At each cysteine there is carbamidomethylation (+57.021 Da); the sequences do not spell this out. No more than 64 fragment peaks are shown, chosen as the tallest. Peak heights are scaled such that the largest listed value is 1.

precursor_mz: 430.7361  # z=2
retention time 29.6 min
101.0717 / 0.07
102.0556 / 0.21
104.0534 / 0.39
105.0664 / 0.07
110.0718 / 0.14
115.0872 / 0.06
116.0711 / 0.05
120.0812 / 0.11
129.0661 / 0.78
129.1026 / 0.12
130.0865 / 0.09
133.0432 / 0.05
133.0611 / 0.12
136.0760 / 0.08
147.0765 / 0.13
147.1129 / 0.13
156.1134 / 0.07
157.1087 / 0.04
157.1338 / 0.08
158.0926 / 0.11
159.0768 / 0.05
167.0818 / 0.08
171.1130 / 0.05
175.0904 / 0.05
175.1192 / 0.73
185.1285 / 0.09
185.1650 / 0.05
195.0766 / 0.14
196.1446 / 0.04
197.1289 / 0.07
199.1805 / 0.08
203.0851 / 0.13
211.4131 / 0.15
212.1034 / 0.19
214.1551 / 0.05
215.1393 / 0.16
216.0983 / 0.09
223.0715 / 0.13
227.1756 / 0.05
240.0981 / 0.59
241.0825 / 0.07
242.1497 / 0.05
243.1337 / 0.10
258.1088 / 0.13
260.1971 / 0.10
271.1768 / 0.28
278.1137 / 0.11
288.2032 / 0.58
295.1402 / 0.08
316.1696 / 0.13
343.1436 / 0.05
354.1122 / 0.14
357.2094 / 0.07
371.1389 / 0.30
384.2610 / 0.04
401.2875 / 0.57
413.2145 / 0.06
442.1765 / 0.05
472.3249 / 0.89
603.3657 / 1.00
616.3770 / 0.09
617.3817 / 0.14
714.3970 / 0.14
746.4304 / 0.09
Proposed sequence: EQMAIIR
Confidence in the match: 0.99
Elemental formula: C36H65N11O11S | Calculated monoisotopic mass: 859.4586 Da | Precursor error: -1.1 ppm | Matched intensity: 61% | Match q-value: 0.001 | Observed mass: 859.458 Da
Explained peaks:
- imm Q, 101.0717
- a1, 102.0556
- imm M, 104.0534
- y1-H2O, 157.1087
- int(AI-CO), 157.1338
- y1-NH3, 158.0926
- int(MA-CO), 175.0904
- y1, 175.1192
- int(AI), 185.1285
- int(II-CO), 199.1805
- int(MA), 203.0851
- int(II), 227.1756
- b2-H2O, 240.0981
- b2-NH3, 241.0825
- b2, 258.1088
- y2-NH3, 271.1768
- y2, 288.2032
- int(MAI), 316.1696
- b3-H2O, 371.1389
- y3-NH3, 384.2610
- y3, 401.2875
- b4-H2O, 442.1765
- y4, 472.3249
- y5, 603.3657
- y6-NH3, 714.3970

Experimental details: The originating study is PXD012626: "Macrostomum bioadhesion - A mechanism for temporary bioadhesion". The sample was prepared from Macrostomum lignano. Sample details: strain: DV1; material: tail tissue; extract: deglycosylated. The sample was digested using trypsin. Note that the data were acquired on Q Exactive with HCD fragmentation.